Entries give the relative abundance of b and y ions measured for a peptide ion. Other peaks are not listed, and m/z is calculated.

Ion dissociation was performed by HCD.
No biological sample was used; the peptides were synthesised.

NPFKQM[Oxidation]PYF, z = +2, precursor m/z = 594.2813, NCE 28
[166.086, 0.84] = y1
[212.103, 0.20] = b2
[329.150, 0.16] = y2
[359.171, 0.21] = b3
[381.684, 0.14] = b6 2+
[426.202, 0.89] = y3
[430.210, 0.20] = b7 2+
[487.266, 0.08] = b4
[488.733, 0.14] = y7 2+
[511.742, 0.32] = b8 2+
[537.260, 1.00] = y8 2+
[573.238, 0.08] = y4
[615.325, 0.10] = b5
[701.296, 0.09] = y5
[762.360, 0.57] = b6
[829.391, 0.32] = y6
[976.460, 0.42] = y7
[1022.476, 0.06] = b8
[1073.512, 0.07] = y8

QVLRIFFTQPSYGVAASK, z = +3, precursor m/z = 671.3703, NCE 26
[147.113, 0.01] = y1
[228.134, 0.04] = b2
[234.145, 0.03] = y2
[305.182, 0.02] = y3
[376.219, 0.05] = y4
[379.240, 0.02] = b6 2+
[440.232, 0.50] = y9 2+
[452.774, 0.04] = b7 2+
[475.287, 0.01] = y5
[497.319, 0.01] = b4
[503.298, 0.07] = b8 2+
[532.309, 0.10] = y6
[567.327, 0.04] = b9 2+
[610.404, 0.03] = b5
[628.320, 0.01] = y12 2+
[659.369, 0.04] = b11 2+
[695.372, 0.10] = y7
[757.472, 0.08] = b6
[782.404, 0.11] = y8
[879.457, 1.00] = y9
[892.988, 0.09] = y16 2+
[904.540, 0.09] = b7
[1005.588, 0.10] = b8
[1007.516, 0.03] = y10
[1108.563, 0.03] = y11
[1133.647, 0.18] = b9

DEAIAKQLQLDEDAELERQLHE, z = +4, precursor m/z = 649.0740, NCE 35
[148.060, 0.27] = y1
[245.077, 1.00] = b2
[285.119, 0.38] = y2
[316.114, 0.45] = b3
[341.685, 0.02] = y5 2+
[398.203, 0.02] = y3
[429.198, 0.06] = b4
[462.749, 0.04] = y7 2+
[500.235, 0.03] = b5
[526.262, 0.03] = y4
[527.270, 0.04] = y8 2+
[562.788, 0.10] = y9 2+
[620.302, 0.08] = y10 2+
[628.330, 0.04] = b6
[682.363, 0.07] = y5
[684.823, 0.10] = y11 2+
[698.687, 0.08] = y17 3+
[722.366, 0.12] = y18 3+
[742.337, 0.16] = y12 2+
[756.389, 0.09] = b7
[760.061, 0.04] = y19 3+
[783.740, 0.05] = y20 3+
[798.879, 0.22] = y13 2+
[811.406, 0.08] = y6
[862.908, 0.09] = y14 2+
[869.473, 0.04] = b8
[919.450, 0.15] = y15 2+
[924.490, 0.11] = y7
[983.479, 0.08] = y16 2+
[997.531, 0.03] = b9
[1047.527, 0.03] = y17 2+
[1053.532, 0.04] = y8
[1083.045, 0.03] = y18 2+
[1124.569, 0.05] = y9

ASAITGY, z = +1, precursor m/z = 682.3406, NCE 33
[159.076, 0.55] = b2
[182.081, 0.74] = y1
[230.114, 1.00] = b3
[239.103, 0.39] = y2
[340.150, 0.68] = y3
[343.198, 0.42] = b4
[444.245, 0.39] = b5
[453.234, 0.13] = y4
[501.267, 0.06] = b6

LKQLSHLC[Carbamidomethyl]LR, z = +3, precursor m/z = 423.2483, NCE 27
[175.119, 0.13] = y1
[242.186, 0.22] = b2
[281.163, 0.04] = y4 2+
[288.203, 0.13] = y2
[349.692, 0.26] = y5 2+
[354.214, 0.09] = b6 2+
[370.245, 0.09] = b3
[393.208, 0.30] = y6 2+
[448.234, 0.43] = y3
[449.750, 0.30] = y7 2+
[513.779, 0.96] = y8 2+
[561.318, 0.54] = y4
[577.827, 1.00] = y9 2+
[698.377, 0.22] = y5
[707.420, 0.07] = b6
[785.409, 0.39] = y6
[898.493, 0.11] = y7
[1026.551, 0.07] = y8

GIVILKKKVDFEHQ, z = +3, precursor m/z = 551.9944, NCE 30
[147.076, 0.62] = y1
[171.113, 0.25] = b2
[270.181, 0.27] = b3
[284.135, 0.11] = y2
[383.265, 0.06] = b4
[440.821, 0.05] = b8 2+
[451.722, 0.05] = y7 2+
[490.355, 0.06] = b9 2+
[496.349, 0.04] = b5
[515.769, 0.08] = y8 2+
[547.868, 0.05] = b10 2+
[560.246, 0.08] = y4
[579.817, 0.17] = y9 2+
[636.359, 0.46] = y10 2+
[675.273, 0.13] = y5
[685.924, 0.03] = b12 2+
[692.901, 0.60] = y11 2+
[742.435, 1.00] = y12 2+
[752.539, 0.03] = b7
[754.453, 0.26] = b13 2+
[774.342, 0.12] = y6
[902.437, 0.07] = y7
[1030.532, 0.09] = y8

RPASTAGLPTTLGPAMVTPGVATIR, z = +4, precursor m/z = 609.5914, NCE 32
[175.119, 0.06] = y1
[292.661, 0.02] = b6 2+
[321.172, 0.07] = b7 2+
[325.198, 0.01] = b3
[357.219, 0.06] = y7 2+
[377.714, 0.07] = b8 2+
[389.251, 0.03] = y3
[426.240, 0.05] = b9 2+
[460.288, 0.07] = y4
[476.764, 0.02] = b10 2+
[513.278, 0.03] = b5
[527.288, 0.01] = b11 2+
[559.356, 0.03] = y5
[584.315, 0.04] = b6
[612.341, 0.01] = b13 2+
[616.378, 0.20] = y6
[635.353, 0.02] = y13 2+
[641.337, 0.73] = b7
[696.386, 0.01] = b15 2+
[713.430, 0.09] = y7
[754.421, 1.00] = b8
[814.478, 0.06] = y8
[841.469, 0.01] = y17 2+
[913.547, 0.05] = y9
[952.521, 0.03] = b10
[1044.587, 0.01] = y10
[1053.569, 0.03] = b11
[1212.677, 0.03] = y12
[1269.698, 0.03] = y13

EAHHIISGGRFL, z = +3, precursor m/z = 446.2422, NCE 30
[132.102, 0.01] = y1
[294.648, 0.03] = b5 2+
[318.677, 0.02] = y6 2+
[338.146, 0.07] = b3
[351.190, 0.01] = b6 2+
[475.205, 0.23] = b4
[492.293, 0.06] = y4
[500.290, 0.03] = y9 2+
[549.314, 0.25] = y5
[568.820, 0.03] = y10 2+
[588.289, 0.15] = b5
[636.346, 1.00] = y6
[749.430, 0.14] = y7
[862.515, 0.03] = y8
[902.448, 0.02] = b9

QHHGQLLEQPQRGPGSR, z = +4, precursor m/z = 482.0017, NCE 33
[175.119, 0.05] = y1
[230.606, 0.05] = b4 2+
[266.125, 0.01] = b2
[285.491, 0.06] = y8 3+
[294.635, 0.07] = b5 2+
[315.178, 0.03] = y6 2+
[319.172, 0.01] = y3
[328.177, 0.07] = y9 3+
[351.178, 0.07] = b6 2+
[371.192, 0.01] = y10 3+
[379.207, 0.03] = y7 2+
[403.184, 0.02] = b3
[407.720, 0.03] = b7 2+
[416.225, 0.03] = y4
[427.733, 0.70] = y8 2+
[460.205, 0.04] = b4
[472.241, 0.01] = b8 2+
[473.247, 0.12] = y5
[491.762, 0.36] = y9 2+
[553.961, 0.05] = y15 3+
[556.284, 1.00] = y10 2+
[588.264, 0.08] = b5
[599.647, 0.01] = y16 3+
[612.826, 0.57] = y11 2+
[669.368, 0.21] = y12 2+
[701.348, 0.07] = b6
[733.397, 0.02] = y13 2+
[761.908, 0.05] = y14 2+
[814.432, 0.01] = b7
[854.459, 0.01] = y8

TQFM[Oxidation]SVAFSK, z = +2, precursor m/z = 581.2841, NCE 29
[147.113, 0.08] = y1
[230.114, 0.86] = b2
[234.145, 0.21] = y2
[377.182, 0.11] = b3
[381.213, 0.18] = y3
[393.197, 0.02] = y7 2+
[452.250, 0.26] = y4
[466.731, 0.11] = y8 2+
[524.217, 0.02] = b4
[530.760, 0.03] = y9 2+
[551.319, 0.09] = y5
[638.351, 0.34] = y6
[785.386, 0.26] = y7
[932.455, 1.00] = y8